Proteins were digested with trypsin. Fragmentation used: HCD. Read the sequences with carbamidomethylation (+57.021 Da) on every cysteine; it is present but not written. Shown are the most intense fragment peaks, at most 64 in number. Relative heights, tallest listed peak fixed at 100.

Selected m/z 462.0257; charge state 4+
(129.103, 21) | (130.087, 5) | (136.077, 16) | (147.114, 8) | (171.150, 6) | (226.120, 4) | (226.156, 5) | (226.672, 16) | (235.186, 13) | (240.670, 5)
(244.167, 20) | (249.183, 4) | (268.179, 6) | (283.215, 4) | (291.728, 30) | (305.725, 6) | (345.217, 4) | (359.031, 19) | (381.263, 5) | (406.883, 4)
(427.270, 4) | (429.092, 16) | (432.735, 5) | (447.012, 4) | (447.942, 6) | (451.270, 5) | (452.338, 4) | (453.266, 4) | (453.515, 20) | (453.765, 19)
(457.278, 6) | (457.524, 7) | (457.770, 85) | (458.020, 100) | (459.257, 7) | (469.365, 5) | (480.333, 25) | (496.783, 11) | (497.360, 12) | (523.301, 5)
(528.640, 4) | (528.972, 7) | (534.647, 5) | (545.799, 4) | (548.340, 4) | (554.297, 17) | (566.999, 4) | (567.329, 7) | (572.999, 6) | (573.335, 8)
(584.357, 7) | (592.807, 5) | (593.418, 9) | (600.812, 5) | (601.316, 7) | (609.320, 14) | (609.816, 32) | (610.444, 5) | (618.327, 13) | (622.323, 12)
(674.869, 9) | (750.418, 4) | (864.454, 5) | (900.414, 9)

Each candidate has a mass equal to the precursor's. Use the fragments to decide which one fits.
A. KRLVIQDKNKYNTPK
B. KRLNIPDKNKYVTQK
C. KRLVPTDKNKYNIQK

Choice A (KRLVIQDKNKYNTPK).

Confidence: confident, 99%
Fragment matches: [(129.103, "y1-18"), (130.087, "y1-17"), (136.077, "Y immonium"), (147.114, "y1"), (226.156, "y2-18"), (240.670, "b4-17^2"), (244.167, "y2"), (249.183, "b4^2"), (268.179, "b2-17"), (305.725, "b5^2"), (345.217, "y3"), (381.263, "b3-17"), (427.270, "b7^2"), (432.735, "y7^2"), (457.524, "precursor-18^4"), (457.770, "precursor-17^4"), (458.020, "precursor-17^4 13C"), (459.257, "y4"), (469.365, "a4"), (480.333, "b4-17"), (496.783, "y8^2"), (497.360, "b4"), (534.647, "b13^3"), (548.340, "b9^2"), (554.297, "y9^2"), (566.999, "b14^3"), (567.329, "b14^3 13C"), (572.999, "y14^3"), (573.335, "y14^3 13C"), (593.418, "b5-17"), (609.320, "y10-18^2"), (609.816, "y10-17^2"), (610.444, "b5"), (618.327, "y10^2"), (622.323, "y5"), (674.869, "y11^2"), (750.418, "y6"), (864.454, "y7")]